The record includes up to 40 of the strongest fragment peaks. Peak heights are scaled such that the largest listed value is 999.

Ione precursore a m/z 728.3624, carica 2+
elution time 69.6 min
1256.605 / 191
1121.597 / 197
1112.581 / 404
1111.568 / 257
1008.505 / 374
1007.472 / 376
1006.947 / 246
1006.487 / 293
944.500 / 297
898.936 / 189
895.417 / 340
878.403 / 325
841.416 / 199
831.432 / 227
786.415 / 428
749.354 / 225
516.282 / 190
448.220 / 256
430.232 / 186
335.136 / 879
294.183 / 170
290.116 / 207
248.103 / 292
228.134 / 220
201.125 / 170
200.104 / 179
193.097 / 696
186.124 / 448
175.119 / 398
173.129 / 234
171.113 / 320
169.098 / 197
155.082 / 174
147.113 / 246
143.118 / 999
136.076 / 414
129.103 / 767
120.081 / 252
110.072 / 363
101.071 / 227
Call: [Carbamidomethyl]-YNILGTNTIM[Oxidation]DK - 40%
Precursor neutral mass: 1454.710 Da
Ion assignments:
- 147.113: y(1) +K
- 895.417: y(8)
- 1008.505: y(9) +L
- 1121.597: y(10) +I
- 335.136: b(2) +[Carbamidomethyl]-YN
- 448.220: b(3) +I
- 129.103: y(1)-H2O
- 878.403: y(8)-NH3
- 193.097: a(1)
- 430.232: internal TNTI
- 136.076: Y immonium

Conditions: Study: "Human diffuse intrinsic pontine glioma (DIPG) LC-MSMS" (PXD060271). This one is from Homo sapiens. Protein cleavage by trypsin. Note that the data were acquired on Q Exactive HF with HCD fragmentation.